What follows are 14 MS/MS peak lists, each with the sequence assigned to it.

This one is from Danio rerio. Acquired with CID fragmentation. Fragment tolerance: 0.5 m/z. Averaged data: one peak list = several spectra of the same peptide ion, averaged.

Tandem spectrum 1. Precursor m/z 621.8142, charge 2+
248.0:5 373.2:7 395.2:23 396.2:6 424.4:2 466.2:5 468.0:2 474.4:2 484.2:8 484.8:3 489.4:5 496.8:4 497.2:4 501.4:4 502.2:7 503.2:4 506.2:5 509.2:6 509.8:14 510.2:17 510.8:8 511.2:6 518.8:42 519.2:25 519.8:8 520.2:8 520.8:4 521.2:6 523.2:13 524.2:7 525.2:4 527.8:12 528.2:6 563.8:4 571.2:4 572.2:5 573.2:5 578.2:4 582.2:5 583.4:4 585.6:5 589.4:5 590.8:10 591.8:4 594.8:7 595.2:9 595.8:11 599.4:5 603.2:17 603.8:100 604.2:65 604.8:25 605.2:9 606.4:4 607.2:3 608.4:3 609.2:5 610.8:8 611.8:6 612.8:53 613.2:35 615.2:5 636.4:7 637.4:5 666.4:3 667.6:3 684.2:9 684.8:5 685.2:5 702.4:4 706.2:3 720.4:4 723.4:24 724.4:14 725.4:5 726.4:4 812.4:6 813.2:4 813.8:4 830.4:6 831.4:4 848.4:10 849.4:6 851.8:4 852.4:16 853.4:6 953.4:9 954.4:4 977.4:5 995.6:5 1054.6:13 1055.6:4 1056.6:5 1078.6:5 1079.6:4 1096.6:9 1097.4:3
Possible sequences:
1) STTTESLQFTK, 99%
Matched intensity: 35%
Explained peaks: 248.0 y2; 395.2 y3; 523.2 y4; 636.4 y5; 723.4 y6; 852.4 y7; 953.4 y8; 1054.6 y9; 527.8 y9++; 720.4 b7; 848.4 b8; 995.6 b9; 1096.6 b10; 506.2 y4-NH3; 518.8 y9-H2O++; 373.2 b4-H2O; 502.2 b5-H2O; 702.4 b7-H2O; 830.4 b8-H2O; 977.4 b9-H2O; 612.8 precursor-H2O++; 396.2 y3 iso1; 724.4 y6 iso1; 849.4 b8 iso1; 853.4 y7 iso1; 954.4 y8 iso1; 1055.6 y9 iso1; 1097.4 b10 iso1

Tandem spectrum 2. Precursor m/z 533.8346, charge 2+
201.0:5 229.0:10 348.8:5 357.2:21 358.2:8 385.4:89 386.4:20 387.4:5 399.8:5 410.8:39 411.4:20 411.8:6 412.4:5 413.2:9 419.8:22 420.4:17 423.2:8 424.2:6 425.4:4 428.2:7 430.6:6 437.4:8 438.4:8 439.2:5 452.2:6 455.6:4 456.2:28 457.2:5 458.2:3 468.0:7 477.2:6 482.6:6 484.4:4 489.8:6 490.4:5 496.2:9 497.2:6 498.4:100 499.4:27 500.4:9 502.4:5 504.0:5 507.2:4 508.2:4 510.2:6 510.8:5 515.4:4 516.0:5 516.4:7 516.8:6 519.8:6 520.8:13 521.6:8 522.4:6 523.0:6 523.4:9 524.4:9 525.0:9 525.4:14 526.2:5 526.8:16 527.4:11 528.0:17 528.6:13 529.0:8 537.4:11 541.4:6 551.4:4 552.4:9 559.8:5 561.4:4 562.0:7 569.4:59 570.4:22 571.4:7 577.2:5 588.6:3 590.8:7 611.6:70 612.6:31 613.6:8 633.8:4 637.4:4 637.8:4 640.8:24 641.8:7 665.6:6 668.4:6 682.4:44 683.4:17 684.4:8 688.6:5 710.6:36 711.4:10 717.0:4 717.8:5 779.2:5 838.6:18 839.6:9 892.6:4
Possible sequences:
1) VEQVIIPLR, 99%
Matched intensity: 53%
Explained peaks: 385.4 y3; 498.4 y4; 611.6 y5; 710.6 y6; 838.6 y7; 419.8 y7++; 229.0 b2; 357.2 b3; 456.2 b4; 569.4 b5; 682.4 b6; 892.6 b8; 551.4 b5-H2O; 552.4 b5-NH3; 525.0 precursor-H2O++; 386.4 y3 iso1; 457.2 b4 iso1; 499.4 y4 iso1; 570.4 b5 iso1; 612.6 y5 iso1; 683.4 b6 iso1; 711.4 y6 iso1; 839.6 y7 iso1

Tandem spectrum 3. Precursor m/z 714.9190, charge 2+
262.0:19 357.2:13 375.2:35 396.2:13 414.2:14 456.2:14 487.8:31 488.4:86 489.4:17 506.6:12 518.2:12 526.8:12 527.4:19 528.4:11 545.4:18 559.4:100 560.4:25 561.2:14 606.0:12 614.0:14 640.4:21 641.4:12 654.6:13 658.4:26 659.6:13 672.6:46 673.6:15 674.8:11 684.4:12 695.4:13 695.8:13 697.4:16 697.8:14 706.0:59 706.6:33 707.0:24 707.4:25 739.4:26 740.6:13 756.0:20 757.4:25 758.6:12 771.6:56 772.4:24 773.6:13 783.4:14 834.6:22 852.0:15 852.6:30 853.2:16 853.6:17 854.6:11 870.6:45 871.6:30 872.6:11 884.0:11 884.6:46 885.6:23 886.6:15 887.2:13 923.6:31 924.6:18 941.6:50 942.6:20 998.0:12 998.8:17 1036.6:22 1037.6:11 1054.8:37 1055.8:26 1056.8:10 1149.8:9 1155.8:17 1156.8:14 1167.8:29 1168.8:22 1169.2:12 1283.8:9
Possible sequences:
1) SDATGILVLALLDK, 99%
Matched intensity: 67%
Explained peaks: 488.4 y4; 559.4 y5; 672.6 y6; 771.6 y7; 884.6 y8; 1054.8 y10; 1155.8 y11; 614.0 y12++; 545.4 b6; 658.4 b7; 757.4 b8; 870.6 b9; 941.6 b10; 1167.8 b12; 357.2 b4-H2O; 414.2 b5-H2O; 527.4 b6-H2O; 640.4 b7-H2O; 739.4 b8-H2O; 852.6 b9-H2O; 923.6 b10-H2O; 1036.6 b11-H2O; 1149.8 b12-H2O; 375.2 b4 or y3; 706.0 precursor-H2O++; 489.4 y4 iso1; 560.4 y5 iso1; 659.6 b7 iso1; 673.6 y6 iso1; 740.6 b8-H2O iso1; 758.6 b8 iso1; 772.4 y7 iso1; 871.6 b9 iso1; 885.6 y8 iso1; 924.6 b10-H2O iso1; 942.6 b10 iso1; 1037.6 b11-H2O iso1; 1055.8 y10 iso1; 1156.8 y11 iso1; 1168.8 b12 iso1

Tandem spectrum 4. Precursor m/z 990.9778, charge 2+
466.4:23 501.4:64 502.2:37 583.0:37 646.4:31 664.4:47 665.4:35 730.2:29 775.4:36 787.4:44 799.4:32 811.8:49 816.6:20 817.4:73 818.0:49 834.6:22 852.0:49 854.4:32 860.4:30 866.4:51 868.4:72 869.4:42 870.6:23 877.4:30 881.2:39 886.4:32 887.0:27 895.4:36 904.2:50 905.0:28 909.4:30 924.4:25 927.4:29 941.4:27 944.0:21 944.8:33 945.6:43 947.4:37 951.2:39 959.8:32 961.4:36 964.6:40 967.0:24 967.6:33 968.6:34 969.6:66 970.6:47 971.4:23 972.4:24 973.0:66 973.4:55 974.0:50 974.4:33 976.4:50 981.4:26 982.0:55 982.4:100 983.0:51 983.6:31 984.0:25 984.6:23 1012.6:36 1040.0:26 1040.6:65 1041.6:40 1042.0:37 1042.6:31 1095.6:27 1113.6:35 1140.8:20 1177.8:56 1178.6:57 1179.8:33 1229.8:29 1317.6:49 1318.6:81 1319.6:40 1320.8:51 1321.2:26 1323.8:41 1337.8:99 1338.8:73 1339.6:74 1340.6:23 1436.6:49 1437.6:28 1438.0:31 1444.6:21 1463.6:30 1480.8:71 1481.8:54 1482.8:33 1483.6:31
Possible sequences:
1) SSSSPVVC(+57.02)HATGFYPSGIK, 99%
Matched intensity: 32%
Explained peaks: 501.4 y5; 664.4 y6; 868.4 y8; 969.6 y9; 1040.6 y10; 1177.8 y11; 1337.8 y12; 1436.6 y13; 904.2 y17++; 941.4 b9; 1012.6 b10; 1113.6 b11; 1317.6 b13; 1480.8 b14; 1095.6 b11-H2O; 982.4 precursor-H2O++; 869.4 y8 iso1; 970.6 y9 iso1; 1041.6 y10 iso1; 1338.8 y12 iso1; 1437.6 y13 iso1; 1481.8 b14 iso1

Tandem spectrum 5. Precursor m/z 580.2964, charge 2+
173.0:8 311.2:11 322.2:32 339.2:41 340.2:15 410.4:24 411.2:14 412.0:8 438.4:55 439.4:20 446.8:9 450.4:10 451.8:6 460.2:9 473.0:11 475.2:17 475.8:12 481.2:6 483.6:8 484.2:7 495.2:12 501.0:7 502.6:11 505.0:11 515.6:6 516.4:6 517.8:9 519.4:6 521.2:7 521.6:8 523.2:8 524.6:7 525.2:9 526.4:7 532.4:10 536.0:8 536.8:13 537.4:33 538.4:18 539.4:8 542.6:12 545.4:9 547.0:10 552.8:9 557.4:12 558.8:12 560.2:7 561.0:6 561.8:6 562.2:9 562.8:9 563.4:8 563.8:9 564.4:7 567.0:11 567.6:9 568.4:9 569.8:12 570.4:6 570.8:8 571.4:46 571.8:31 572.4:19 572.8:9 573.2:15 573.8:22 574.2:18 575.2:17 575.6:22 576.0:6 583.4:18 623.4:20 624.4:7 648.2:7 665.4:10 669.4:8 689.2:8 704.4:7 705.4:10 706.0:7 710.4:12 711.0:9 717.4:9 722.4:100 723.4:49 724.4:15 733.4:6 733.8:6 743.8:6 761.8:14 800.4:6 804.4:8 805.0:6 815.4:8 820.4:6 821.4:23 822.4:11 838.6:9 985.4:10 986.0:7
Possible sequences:
1) Q(-17.03)VGAVGQSQFR, 99%
Matched intensity: 40%
Explained peaks: 322.2 y2; 450.4 y3; 537.4 y4; 665.4 y5; 722.4 y6; 446.8 y8++; 339.2 b4; 438.4 b5; 495.2 b6; 623.4 b7; 710.4 b8; 519.4 y4-H2O; 704.4 y6-H2O; 705.4 y6-NH3; 804.4 y7-NH3; 820.4 b9-H2O; 311.2 a4; 821.4 y7 or b9-NH3; 571.4 precursor-H2O++; 439.4 b5 iso1; 624.4 b7 iso1; 723.4 y6 iso1

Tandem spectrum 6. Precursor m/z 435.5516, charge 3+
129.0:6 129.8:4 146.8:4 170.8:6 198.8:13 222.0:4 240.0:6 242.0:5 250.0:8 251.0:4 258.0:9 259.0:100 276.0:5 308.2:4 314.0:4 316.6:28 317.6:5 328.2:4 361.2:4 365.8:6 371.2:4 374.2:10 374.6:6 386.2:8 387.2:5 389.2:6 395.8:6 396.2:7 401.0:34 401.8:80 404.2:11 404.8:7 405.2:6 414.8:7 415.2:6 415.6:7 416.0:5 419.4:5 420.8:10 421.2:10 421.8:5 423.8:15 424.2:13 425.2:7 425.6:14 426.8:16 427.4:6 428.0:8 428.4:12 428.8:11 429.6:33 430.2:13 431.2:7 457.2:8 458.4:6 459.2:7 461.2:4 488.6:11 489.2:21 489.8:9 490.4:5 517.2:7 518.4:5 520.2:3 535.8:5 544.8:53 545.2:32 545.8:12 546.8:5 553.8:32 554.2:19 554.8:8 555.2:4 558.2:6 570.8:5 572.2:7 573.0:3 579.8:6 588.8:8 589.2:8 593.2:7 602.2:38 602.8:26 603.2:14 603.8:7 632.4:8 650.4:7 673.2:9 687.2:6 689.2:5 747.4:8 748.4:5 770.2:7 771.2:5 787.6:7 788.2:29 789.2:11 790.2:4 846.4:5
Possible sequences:
1) TPEMVDDLKEK, 99%
Matched intensity: 46%
Explained peaks: 276.0 y2; 404.2 y3; 517.2 y4; 632.4 y5; 316.6 y5++; 747.4 y6; 374.2 y6++; 846.4 y7; 423.8 y7++; 489.2 y8++; 553.8 y9++; 602.2 y10++; 401.8 y10+++; 459.2 b4; 558.2 b5; 673.2 b6; 788.2 b7; 258.0 y2-H2O; 544.8 y9-H2O++; 259.0 y4++ or y2-NH3; 429.6 precursor-H2O+++; 789.2 b7 iso1

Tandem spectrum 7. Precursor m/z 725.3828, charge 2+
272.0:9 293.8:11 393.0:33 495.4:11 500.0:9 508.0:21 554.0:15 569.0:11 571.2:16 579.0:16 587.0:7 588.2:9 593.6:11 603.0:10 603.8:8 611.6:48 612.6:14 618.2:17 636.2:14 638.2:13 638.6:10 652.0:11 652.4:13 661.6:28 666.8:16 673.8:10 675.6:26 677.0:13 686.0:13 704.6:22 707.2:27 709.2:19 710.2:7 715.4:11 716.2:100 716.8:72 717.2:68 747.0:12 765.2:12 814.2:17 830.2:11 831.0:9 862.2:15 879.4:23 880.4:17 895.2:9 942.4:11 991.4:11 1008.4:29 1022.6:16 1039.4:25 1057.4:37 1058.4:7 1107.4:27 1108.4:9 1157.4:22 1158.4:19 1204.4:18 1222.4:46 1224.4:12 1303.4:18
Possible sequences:
1) VKDVENEKDVFK, 99%
Matched intensity: 48%
Explained peaks: 293.8 y2; 393.0 y3; 508.0 y4; 636.2 y5; 765.2 y6; 879.4 y7; 1008.4 y8; 1107.4 y9; 1222.4 y10; 611.6 y10++; 571.2 b5; 814.2 b7; 942.4 b8; 1057.4 b9; 1303.4 b11; 618.2 y5-H2O; 1204.4 y10-H2O; 1039.4 b9-H2O; 554.0 b5-NH3 or y9++; 716.2 precursor-H2O++; 880.4 y7 iso1; 1058.4 b9 iso1; 1108.4 y9 iso1

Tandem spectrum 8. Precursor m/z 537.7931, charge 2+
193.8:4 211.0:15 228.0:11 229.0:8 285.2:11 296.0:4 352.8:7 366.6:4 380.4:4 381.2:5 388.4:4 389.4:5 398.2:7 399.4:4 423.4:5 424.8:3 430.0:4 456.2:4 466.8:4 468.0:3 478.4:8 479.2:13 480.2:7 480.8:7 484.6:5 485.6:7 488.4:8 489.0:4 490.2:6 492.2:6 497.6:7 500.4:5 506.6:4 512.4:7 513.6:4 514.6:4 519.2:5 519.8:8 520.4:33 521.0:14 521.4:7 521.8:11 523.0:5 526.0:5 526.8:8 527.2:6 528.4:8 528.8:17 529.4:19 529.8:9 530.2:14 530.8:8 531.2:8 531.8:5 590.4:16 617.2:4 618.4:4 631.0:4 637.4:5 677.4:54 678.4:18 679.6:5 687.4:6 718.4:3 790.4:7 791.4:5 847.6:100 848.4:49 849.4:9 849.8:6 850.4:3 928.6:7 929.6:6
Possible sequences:
1) VQGLSSDLQK, 99%
Matched intensity: 42%
Explained peaks: 388.4 y3; 590.4 y5; 677.4 y6; 790.4 y7; 847.6 y8; 285.2 b3; 398.2 b4; 687.4 b7; 928.6 b9; 381.2 b4-NH3; 528.8 precursor-H2O++; 678.4 y6 iso1; 848.4 y8 iso1

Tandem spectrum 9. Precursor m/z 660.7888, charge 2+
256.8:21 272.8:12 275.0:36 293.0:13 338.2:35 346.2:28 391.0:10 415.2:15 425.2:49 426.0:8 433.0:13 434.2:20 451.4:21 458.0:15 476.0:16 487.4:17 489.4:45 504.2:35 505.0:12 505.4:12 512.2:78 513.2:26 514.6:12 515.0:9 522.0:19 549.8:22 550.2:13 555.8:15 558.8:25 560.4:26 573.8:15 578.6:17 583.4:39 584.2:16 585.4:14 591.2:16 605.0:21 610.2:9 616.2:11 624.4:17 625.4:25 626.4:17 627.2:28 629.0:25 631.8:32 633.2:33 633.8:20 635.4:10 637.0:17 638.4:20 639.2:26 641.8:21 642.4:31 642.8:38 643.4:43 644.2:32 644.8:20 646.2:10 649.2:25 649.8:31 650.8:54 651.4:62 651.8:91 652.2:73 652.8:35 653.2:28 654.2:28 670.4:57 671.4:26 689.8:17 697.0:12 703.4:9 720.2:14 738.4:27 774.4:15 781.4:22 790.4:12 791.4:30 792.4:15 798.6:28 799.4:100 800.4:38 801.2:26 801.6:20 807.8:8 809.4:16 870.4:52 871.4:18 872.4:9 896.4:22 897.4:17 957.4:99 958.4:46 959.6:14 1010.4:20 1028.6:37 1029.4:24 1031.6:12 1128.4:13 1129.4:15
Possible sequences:
1) (+42.01)-YSASAESASSYR, 99%
Matched intensity: 38%
Explained peaks: 338.2 y2; 425.2 y3; 512.2 y4; 583.4 y5; 670.4 y6; 799.4 y7; 870.4 y8; 957.4 y9; 1028.6 y10; 515.0 y10++; 293.0 b2; 738.4 b7; 809.4 b8; 896.4 b9; 346.2 b3-H2O; 504.2 b5-H2O; 720.2 b7-H2O; 1128.4 b11-H2O; 651.8 precursor-H2O++; 513.2 y4 iso1; 671.4 y6 iso1; 800.4 y7 iso1; 871.4 y8 iso1; 958.4 y9 iso1; 1029.4 y10 iso1

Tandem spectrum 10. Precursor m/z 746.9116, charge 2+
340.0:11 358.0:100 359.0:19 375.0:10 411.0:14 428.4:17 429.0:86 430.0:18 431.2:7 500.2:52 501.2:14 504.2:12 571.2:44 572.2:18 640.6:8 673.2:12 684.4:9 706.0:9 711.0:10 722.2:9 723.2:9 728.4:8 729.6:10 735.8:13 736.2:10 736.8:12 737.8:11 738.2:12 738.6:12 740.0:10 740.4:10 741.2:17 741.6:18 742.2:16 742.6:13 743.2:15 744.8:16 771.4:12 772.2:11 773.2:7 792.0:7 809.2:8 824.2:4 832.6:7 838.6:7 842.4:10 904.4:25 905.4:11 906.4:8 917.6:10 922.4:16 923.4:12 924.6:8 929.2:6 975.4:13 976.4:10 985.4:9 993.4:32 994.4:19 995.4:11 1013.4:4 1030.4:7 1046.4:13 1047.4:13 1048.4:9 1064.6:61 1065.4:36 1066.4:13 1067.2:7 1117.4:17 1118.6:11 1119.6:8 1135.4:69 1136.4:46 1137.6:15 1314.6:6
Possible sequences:
1) VIQYFASIAAAPGGK, 99%
Matched intensity: 64%
Explained peaks: 358.0 y4; 429.0 y5; 500.2 y6; 571.2 y7; 684.4 y8; 771.4 y9; 842.4 y10; 504.2 b4; 722.2 b6; 809.2 b7; 922.4 b8; 993.4 b9; 1064.6 b10; 1135.4 b11; 340.0 y4-H2O; 824.2 y10-H2O; 904.4 b8-H2O; 975.4 b9-H2O; 1046.4 b10-H2O; 1047.4 b10-NH3; 1117.4 b11-H2O; 359.0 y4 iso1; 430.0 y5 iso1; 501.2 y6 iso1; 572.2 y7 iso1; 923.4 b8 iso1; 994.4 b9 iso1; 1048.4 b10-NH3 iso1; 1065.4 b10 iso1; 1118.6 b11-H2O iso1; 1136.4 b11 iso1

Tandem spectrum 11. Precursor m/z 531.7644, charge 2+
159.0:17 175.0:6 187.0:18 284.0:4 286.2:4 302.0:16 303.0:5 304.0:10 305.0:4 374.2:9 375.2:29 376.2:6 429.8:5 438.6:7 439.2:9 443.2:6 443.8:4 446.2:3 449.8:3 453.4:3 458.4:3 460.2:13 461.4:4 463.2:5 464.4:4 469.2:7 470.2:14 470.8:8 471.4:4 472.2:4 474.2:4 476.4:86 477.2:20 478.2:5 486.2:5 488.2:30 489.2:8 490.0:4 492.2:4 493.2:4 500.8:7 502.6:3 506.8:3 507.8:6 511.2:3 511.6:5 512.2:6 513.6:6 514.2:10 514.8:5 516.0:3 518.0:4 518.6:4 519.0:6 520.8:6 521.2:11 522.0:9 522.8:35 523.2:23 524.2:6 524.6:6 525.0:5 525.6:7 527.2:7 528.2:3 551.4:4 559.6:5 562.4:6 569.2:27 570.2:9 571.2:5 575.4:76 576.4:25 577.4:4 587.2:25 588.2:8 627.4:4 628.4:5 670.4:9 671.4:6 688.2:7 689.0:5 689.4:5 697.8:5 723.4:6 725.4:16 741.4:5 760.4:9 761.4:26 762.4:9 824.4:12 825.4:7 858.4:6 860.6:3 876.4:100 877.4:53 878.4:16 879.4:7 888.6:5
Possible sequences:
1) SVDWVTAER, 99%
Matched intensity: 59%
Explained peaks: 175.0 y1; 304.0 y2; 375.2 y3; 476.4 y4; 575.4 y5; 761.4 y6; 876.4 y7; 187.0 b2; 302.0 b3; 488.2 b4; 587.2 b5; 858.4 y7-H2O; 470.2 b4-H2O; 569.2 b5-H2O; 670.4 b6-H2O; 741.4 b7-H2O; 522.8 precursor-H2O++; 376.2 y3 iso1; 477.2 y4 iso1; 489.2 b4 iso1; 570.2 b5-H2O iso1; 576.4 y5 iso1; 588.2 b5 iso1; 762.4 y6 iso1; 877.4 y7 iso1

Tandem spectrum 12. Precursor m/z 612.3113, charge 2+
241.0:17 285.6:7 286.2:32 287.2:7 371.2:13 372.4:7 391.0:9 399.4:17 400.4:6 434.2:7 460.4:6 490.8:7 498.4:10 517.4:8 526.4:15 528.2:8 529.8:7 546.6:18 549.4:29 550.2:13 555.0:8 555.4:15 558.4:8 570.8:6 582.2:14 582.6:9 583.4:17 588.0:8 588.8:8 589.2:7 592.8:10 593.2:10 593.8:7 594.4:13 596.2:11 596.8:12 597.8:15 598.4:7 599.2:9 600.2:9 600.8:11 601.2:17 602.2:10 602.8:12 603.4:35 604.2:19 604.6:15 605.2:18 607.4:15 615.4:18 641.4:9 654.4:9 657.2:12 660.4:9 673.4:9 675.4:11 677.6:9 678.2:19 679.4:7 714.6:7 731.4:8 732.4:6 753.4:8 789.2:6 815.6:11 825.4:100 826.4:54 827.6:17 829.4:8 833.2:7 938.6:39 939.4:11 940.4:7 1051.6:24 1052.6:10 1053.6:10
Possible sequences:
1) TALIFEGTDEK, 99%
Matched intensity: 43%
Explained peaks: 549.4 y5; 678.2 y6; 825.4 y7; 938.6 y8; 1051.6 y9; 526.4 y9++; 286.2 b3; 399.4 b4; 546.6 b5; 675.4 b6; 660.4 y6-H2O; 714.6 b7-H2O; 815.6 b8-H2O; 603.4 precursor-H2O++; 400.4 b4 iso1; 826.4 y7 iso1; 939.4 y8 iso1; 1052.6 y9 iso1

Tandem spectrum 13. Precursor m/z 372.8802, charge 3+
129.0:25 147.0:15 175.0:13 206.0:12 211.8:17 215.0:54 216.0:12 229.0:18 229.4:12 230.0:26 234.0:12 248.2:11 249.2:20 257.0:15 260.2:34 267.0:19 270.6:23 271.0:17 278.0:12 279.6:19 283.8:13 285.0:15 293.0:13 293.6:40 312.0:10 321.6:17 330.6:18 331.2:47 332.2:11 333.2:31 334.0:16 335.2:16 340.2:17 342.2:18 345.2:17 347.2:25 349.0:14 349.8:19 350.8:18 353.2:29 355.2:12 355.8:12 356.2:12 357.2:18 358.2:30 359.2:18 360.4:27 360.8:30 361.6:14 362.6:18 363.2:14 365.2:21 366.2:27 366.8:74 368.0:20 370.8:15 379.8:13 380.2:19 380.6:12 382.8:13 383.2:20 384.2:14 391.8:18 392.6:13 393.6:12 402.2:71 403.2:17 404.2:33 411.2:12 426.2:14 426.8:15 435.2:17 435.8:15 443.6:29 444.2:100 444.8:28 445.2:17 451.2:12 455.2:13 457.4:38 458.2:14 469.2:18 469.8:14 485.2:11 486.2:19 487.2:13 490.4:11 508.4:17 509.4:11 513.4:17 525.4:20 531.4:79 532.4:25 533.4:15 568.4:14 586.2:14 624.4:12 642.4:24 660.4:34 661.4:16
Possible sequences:
1) TKAGVEEAALK, 99%
Matched intensity: 27%
Explained peaks: 147.0 y1; 260.2 y2; 331.2 y3; 402.2 y4; 531.4 y5; 660.4 y6; 444.2 y9++; 508.4 y10++; 457.4 b5; 293.6 b6++; 358.2 b4 or b7++; 403.2 y4 iso1; 458.2 b5 iso1; 532.4 y5 iso1; 661.4 y6 iso1

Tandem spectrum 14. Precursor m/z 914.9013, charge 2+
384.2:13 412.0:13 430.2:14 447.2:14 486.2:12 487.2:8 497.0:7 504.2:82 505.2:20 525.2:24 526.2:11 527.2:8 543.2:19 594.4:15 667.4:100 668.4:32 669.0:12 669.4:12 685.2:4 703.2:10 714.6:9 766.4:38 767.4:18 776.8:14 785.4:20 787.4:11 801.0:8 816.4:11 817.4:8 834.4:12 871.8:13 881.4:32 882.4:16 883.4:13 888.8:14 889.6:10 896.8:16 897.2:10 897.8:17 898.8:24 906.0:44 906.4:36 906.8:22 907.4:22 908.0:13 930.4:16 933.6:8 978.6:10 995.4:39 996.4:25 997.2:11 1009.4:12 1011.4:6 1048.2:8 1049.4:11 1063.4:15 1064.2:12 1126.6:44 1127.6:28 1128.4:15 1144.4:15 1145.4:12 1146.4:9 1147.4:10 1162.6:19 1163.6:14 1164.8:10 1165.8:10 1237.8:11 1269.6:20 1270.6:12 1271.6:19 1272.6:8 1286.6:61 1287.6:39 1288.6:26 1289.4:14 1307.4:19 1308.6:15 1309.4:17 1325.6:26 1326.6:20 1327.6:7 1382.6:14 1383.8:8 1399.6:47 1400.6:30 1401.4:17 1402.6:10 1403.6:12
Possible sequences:
1) SGDGILC(+57.02)MNDVYGGTNR, 99%
Matched intensity: 58%
Explained peaks: 447.2 y4; 504.2 y5; 667.4 y6; 766.4 y7; 881.4 y8; 995.4 y9; 1126.6 y10; 1286.6 y11; 1399.6 y12; 785.4 y14++; 430.2 b5; 543.2 b6; 703.2 b7; 834.4 b8; 1063.4 b10; 1162.6 b11; 1325.6 b12; 1382.6 b13; 525.2 b6-H2O; 685.2 b7-H2O; 816.4 b8-H2O; 930.4 b9-H2O; 1144.4 b11-H2O; 906.0 precursor-H2O++; 505.2 y5 iso1; 526.2 b6-H2O iso1; 668.4 y6 iso1; 767.4 y7 iso1; 882.4 y8 iso1; 996.4 y9 iso1; 1127.6 y10 iso1; 1145.4 b11-H2O iso1; 1163.6 b11 iso1; 1287.6 y11 iso1; 1326.6 b12 iso1; 1400.6 y12 iso1